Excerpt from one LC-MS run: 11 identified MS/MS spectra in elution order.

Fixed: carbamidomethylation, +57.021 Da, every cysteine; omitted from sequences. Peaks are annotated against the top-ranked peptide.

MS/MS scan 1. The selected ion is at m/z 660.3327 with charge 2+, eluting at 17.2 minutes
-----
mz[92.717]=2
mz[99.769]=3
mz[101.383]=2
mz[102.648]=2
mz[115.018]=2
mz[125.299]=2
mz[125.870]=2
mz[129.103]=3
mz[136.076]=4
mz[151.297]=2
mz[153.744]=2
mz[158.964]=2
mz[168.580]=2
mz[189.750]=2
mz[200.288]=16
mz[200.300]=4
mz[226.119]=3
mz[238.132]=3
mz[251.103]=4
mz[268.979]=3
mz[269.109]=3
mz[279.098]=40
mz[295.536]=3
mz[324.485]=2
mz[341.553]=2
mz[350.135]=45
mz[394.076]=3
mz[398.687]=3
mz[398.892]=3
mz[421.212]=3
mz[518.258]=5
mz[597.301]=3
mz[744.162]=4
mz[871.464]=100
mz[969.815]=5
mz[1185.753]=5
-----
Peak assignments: 518.258 is y4; 871.464 is y7 +PQK; 279.098 is b2 +YD; 350.135 is b3 +A; 129.103 is y1-H2O; 251.103 is a2; 226.119 is internal PQ; 597.301 is internal PQKNE; 136.076 is imm(Y)
ID: YDAVPQKNEQK
Certainty: probable, 85%
Other candidates: none found
PTMs: none
Precursor mass error: -0.7 ppm
Order taken from the database: Y1-D2, P5-K7, N8-K11

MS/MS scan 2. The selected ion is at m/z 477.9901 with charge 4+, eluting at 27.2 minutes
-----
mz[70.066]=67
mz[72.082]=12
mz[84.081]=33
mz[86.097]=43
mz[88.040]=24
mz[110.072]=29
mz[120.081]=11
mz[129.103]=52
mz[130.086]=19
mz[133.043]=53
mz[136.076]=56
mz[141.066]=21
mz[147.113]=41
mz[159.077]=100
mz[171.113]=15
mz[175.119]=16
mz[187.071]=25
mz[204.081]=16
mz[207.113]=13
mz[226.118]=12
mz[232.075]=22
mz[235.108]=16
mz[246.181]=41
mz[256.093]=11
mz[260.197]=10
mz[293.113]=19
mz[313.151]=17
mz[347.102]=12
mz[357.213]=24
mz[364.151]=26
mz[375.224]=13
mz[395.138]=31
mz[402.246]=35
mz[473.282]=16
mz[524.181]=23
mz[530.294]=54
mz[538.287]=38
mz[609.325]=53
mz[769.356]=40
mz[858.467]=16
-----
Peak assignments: 175.119 is y1 +R; 402.246 is y4 +GGI; 473.282 is y5 +A; 159.077 is b2 +AS; 141.066 is b2-H2O; 256.093 is b3-H2O; 357.213 is internal DKI; 84.081 is imm(K-NH3); 86.097 is imm(L/I); 88.040 is imm(D); 110.072 is imm(H); 136.076 is imm(Y)
ID: ASDKIYYHHTGYAGGIR
Certainty: probable, 90%
Other candidates: none found
PTMs: none
Precursor mass error: +1.8 ppm
Order taken from the database: A1-S2, D3-Y12, G14-I16
Likely also present: DACAYEVK, charge 2, m/z 478.21; its peaks: 147.113 is y1; 187.071 is b2; 246.181 is y2; 347.102 is b3; 375.224 is y3; 538.287 is y4; 609.325 is y5; 769.356 is y6

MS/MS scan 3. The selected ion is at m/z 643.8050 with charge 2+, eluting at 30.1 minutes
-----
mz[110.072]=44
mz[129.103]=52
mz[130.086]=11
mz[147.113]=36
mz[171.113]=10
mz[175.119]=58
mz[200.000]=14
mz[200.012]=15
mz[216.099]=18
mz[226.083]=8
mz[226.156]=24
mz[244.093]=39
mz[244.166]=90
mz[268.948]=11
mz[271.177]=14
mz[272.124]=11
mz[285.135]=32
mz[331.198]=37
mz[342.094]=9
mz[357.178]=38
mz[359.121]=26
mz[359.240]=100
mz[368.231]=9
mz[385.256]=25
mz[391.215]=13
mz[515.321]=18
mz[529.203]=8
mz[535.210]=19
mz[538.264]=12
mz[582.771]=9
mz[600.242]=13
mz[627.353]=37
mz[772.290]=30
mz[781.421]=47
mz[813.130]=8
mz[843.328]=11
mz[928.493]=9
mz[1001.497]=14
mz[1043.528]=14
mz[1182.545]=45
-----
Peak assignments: 147.113 is y1 +K; 244.166 is y2 +P; 331.198 is y3 +S; 515.321 is y5 +AI; 781.421 is y7 +HE; 391.215 is y7 2+; 928.493 is y8 +F; 1043.528 is y9 +D; 244.093 is b2 +NE; 359.121 is b3 +D; 772.290 is b6 +FHE; 843.328 is b7 +A; 129.103 is y1-H2O; 130.086 is y1-NH3; 226.156 is y2-H2O; 226.083 is b2-H2O; 342.094 is b3-NH3; 216.099 is a2; 285.135 is internal FH; 529.203 is internal EDFH; 110.072 is imm(H)
ID: NEDFHEAISPK
Certainty: secure, 99%
Other candidates: none found
PTMs: none
Precursor mass error: +1.2 ppm
Order taken from the database: N1-E2, H5-E6

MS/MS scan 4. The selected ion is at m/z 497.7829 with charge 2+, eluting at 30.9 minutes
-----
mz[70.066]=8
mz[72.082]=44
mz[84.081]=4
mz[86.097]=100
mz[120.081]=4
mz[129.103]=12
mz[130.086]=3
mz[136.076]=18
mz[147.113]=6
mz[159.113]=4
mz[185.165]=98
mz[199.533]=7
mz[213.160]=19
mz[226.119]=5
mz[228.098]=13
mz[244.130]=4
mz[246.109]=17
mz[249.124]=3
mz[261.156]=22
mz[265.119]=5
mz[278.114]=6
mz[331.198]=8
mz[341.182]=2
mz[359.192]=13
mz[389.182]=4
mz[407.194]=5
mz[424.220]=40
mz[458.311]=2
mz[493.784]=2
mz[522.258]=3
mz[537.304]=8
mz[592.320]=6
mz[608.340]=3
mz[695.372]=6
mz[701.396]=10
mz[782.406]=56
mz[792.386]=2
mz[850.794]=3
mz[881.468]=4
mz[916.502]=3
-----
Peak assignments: 147.113 is y1 +K; 261.156 is y2 +N; 424.220 is y3 +Y; 537.304 is y4 +I; 608.340 is y5 +A; 695.372 is y6 +S; 782.406 is y7 +S; 881.468 is y8 +V; 213.160 is b2 +LV; 129.103 is y1-H2O; 130.086 is y1-NH3; 244.130 is y2-NH3; 407.194 is y3-NH3; 185.165 is a2; 228.098 is internal SSA-H2O; 246.109 is internal SSA; 278.114 is internal YN; 359.192 is internal SSAI; 72.082 is imm(V); 84.081 is imm(K-NH3); 86.097 is imm(L/I); 136.076 is imm(Y)
ID: LVSSAIYNK
Certainty: secure, 99%
Other candidates: none found
PTMs: none
Precursor mass error: +1.8 ppm
Order taken from the database: none

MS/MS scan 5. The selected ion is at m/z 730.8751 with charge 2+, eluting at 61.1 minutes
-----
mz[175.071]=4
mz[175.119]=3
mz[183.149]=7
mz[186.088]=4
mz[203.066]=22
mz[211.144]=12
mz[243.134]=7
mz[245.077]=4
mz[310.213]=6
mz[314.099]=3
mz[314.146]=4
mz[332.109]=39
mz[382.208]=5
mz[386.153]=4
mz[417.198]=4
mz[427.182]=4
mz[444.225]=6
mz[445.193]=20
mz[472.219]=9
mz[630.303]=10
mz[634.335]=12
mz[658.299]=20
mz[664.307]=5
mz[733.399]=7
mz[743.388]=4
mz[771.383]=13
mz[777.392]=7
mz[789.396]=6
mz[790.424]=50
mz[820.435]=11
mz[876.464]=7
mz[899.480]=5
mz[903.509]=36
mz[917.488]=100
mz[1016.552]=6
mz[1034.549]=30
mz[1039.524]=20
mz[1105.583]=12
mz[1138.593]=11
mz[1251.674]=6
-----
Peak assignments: 820.435 is y6; 917.488 is y7 +P; 1016.552 is y8 +V; 203.066 is b2 +SD; 332.109 is b3 +E; 445.193 is b4 +L; 314.099 is b3-H2O; 427.182 is b4-H2O; 175.071 is a2; 417.198 is a4; 310.213 is internal LVP; 472.219 is internal PPNY; 658.299 is internal PPNYW; 771.383 is internal PPNYWI
ID: SDELVPPNYWIK
Certainty: probable, 90%
Other candidates: none found
PTMs: none
Precursor mass error: +0.6 ppm
Order taken from the database: S1-D2, P7-K12
Likely also present: LGANAMLGVSMAVAR, charge 2, m/z 730.89; its peaks: 175.119 is y1; 634.335 is y6; 733.399 is y7; 790.424 is y8; 903.509 is y9; 1034.549 is y10; 1105.583 is y11

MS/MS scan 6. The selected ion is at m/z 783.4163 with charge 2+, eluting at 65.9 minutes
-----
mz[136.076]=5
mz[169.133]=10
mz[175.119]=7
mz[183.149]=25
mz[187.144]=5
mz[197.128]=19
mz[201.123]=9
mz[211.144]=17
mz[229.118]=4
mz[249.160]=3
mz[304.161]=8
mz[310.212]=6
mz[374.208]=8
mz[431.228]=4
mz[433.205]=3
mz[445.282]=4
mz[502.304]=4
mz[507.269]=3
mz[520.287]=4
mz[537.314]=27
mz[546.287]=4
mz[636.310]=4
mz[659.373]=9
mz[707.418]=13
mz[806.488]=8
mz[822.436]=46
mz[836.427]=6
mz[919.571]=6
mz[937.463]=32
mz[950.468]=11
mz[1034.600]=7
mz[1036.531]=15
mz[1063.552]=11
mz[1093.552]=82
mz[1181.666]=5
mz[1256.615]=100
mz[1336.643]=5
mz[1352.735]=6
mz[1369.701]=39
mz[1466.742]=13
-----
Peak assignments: 175.119 is y1 +R; 304.161 is y2 +E; 433.205 is y3 +E; 546.287 is y4 +I; 659.373 is y5 +L; 822.436 is y6 +Y; 937.463 is y7 +D; 1036.531 is y8 +V; 1093.552 is y9 +G; 1256.615 is y10 +Y; 1369.701 is y11 +L; 1466.742 is y12 +P; 197.128 is b2 +VP; 310.212 is b3 +L; 169.133 is a2; 183.149 is internal PL-CO; 211.144 is internal PL; 374.208 is internal PLY; 431.228 is internal PLYG; 136.076 is imm(Y)
ID: VPLYGVDYLIEER
Certainty: secure, 99%
Other candidates: none found
PTMs: none
Precursor mass error: +2.8 ppm
Order taken from the database: none
Likely also present: TLGNFDLVGIPPAPR, charge 2, m/z 783.94; its peaks: 537.314 is y5; 707.418 is y7; 806.488 is y8; 919.571 is y9; 1034.600 is y10; 1181.666 is y11; 1352.735 is y13

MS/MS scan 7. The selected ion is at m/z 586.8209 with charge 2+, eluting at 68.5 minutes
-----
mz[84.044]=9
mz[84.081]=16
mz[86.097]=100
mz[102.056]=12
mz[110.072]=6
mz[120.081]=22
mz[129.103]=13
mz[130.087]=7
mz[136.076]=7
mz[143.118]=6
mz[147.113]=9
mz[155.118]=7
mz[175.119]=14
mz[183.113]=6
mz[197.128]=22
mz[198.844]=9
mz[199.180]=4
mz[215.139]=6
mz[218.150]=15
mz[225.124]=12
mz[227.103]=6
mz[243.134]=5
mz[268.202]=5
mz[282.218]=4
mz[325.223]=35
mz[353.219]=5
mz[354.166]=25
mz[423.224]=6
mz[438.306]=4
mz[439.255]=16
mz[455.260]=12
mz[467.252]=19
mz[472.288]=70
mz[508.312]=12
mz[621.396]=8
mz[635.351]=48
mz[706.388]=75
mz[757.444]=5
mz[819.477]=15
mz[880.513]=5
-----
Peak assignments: 175.119 is y1 +R; 472.288 is y4 +PSL; 635.351 is y5 +Y; 706.388 is y6 +A; 819.477 is y7 +I; 225.124 is b2 +[Gln->pyro-Glu]-QI; 354.166 is b3 +E; 467.252 is b4 +I; 455.260 is y4-NH3; 84.044 is a1; 197.128 is a2; 439.255 is a4; 215.139 is internal IE-CO; 243.134 is internal IE; 86.097 is imm(L/I); 102.056 is imm(E); 136.076 is imm(Y)
ID: [Gln->pyro-Glu]-QIEIAYPSLR
Certainty: secure, 99%
Other candidates: none found
PTMs: cyclisation to pyroglutamate on the N-terminus
Precursor mass error: +3.0 ppm
Order taken from the database: Q1-I2, P7-L9

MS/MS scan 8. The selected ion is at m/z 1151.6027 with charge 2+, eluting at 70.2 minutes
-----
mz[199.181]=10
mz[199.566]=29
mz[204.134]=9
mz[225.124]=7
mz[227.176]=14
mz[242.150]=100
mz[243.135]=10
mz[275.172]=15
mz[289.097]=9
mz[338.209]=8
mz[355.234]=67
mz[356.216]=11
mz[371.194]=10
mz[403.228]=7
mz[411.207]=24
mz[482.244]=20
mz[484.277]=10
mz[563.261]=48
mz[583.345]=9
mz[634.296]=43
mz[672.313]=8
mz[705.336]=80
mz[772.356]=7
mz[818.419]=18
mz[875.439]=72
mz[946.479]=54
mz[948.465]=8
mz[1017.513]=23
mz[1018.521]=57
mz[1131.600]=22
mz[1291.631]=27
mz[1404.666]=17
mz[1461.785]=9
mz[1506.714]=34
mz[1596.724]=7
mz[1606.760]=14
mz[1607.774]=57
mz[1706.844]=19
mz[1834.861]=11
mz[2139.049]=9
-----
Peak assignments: 204.134 is y2 +GK; 275.172 is y3 +A; 403.228 is y4 +Q; 563.261 is y5 +C; 634.296 is y6 +A; 705.336 is y7 +A; 818.419 is y8 +I; 875.439 is y9 +G; 946.479 is y10 +A; 1017.513 is y11 +A; 1404.666 is y14 +NCL; 1606.760 is y16 +TT; 1834.861 is y18 +EV; 242.150 is b2 +LQ; 355.234 is b3 +L; 225.124 is b2-NH3; 338.209 is b3-NH3; 2139.049 is b21-NH3; 199.181 is internal LL-CO; 227.176 is internal LL; 243.135 is internal LE; 289.097 is internal CQ; 356.216 is internal LLE; 484.277 is internal QLLE
ID: LQLLEVTTNCLAAGIAACQAGK
Certainty: secure, 99%
Other candidates: none found
PTMs: only the fixed ones
Precursor mass error: +3.8 ppm
Order taken from the database: L1-Q2, E5-V6, N9-L11, G21-K22

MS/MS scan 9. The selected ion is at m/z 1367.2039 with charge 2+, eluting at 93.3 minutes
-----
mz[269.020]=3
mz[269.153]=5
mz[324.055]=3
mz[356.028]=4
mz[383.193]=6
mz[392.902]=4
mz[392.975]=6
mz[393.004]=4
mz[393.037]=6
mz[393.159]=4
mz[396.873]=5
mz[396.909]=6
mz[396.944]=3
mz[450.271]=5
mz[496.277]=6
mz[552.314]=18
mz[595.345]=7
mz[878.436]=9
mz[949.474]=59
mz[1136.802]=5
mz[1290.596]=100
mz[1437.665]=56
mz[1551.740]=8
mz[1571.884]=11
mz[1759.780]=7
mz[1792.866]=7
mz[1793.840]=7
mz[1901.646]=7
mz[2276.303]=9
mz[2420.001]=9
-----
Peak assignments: 552.314 is y4; 878.436 is y7 +PND; 949.474 is y8 +A; 1290.596 is y11 +PED; 1437.665 is y12 +F; 1792.866 is y15 +ELL; 383.193 is b4-H2O; 496.277 is b5-H2O; 595.345 is b6-H2O
ID: ELGTLVQSIELLFPEDAPNDLYTR
Certainty: probable, 90%
Other candidates: none found
PTMs: none
Precursor mass error: +0.9 ppm
Order taken from the database: E1-I9, E10-L12, P14-D16, P18-D20, L21-R24

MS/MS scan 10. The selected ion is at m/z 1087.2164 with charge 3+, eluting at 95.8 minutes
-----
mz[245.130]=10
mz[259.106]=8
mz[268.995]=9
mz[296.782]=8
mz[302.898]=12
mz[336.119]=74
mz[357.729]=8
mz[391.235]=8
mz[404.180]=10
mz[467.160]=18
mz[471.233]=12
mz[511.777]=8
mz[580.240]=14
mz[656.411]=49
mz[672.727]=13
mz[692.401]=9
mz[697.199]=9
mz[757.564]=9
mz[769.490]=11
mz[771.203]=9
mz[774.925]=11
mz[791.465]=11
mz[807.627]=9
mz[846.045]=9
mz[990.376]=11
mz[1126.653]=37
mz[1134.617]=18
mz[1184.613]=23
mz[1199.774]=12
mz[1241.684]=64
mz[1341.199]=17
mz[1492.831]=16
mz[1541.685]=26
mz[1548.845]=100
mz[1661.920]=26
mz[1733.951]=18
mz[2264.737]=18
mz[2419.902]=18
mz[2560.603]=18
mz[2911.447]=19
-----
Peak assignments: 656.411 is y6; 769.490 is y7 +I; 1126.653 is y11; 1241.684 is y12 +D; 1548.845 is y15 +GHI; 774.925 is y15 2+; 1661.920 is y16 +I; 336.119 is b3 +DGY; 467.160 is b4 +M; 580.240 is b5 +L; 245.130 is internal ML
ID: DGYMLVDVSEAAEFAIGHIDGSVNIPLGTIR
Certainty: probable, 90%
Other candidates: none found
PTMs: none
Precursor mass error: +1.3 ppm
Order taken from the database: D1-Y3, V6-A15, G17-I19, G21-N24, P26-R31

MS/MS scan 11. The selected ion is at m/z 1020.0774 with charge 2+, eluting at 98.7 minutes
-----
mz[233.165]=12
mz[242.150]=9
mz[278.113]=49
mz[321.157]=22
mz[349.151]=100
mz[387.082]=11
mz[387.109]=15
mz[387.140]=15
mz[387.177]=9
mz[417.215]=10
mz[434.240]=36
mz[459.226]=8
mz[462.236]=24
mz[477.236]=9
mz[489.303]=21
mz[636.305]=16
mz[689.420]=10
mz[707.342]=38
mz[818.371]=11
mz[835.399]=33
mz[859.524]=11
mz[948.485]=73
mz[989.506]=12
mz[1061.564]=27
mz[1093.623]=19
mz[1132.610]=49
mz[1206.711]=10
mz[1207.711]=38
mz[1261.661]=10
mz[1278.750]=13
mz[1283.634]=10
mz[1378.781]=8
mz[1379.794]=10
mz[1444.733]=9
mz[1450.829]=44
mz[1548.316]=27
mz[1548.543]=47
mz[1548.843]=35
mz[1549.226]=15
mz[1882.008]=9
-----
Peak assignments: 489.303 is y4; 689.420 is y6 +SI; 859.524 is y8 +GL; 1093.623 is y10 +YA; 1206.711 is y11 +I; 477.236 is b4; 459.226 is b4-H2O; 233.165 is a2
ID: FIDTIATAIYAGLSITQLK
Certainty: probable, 90%
Other candidates: none found
PTMs: none
Precursor mass error: +2.6 ppm
Order taken from the database: F1-T4, I5-A8, Y10-A11, G12-L13, S14-I15, T16-K19

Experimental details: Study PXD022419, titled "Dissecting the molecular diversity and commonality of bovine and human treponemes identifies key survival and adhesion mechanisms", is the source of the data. The sample: organism: Treponema phagedenis; material: cell pellet. enzyme=trypsin. Mass spectrometer used: Q Exactive.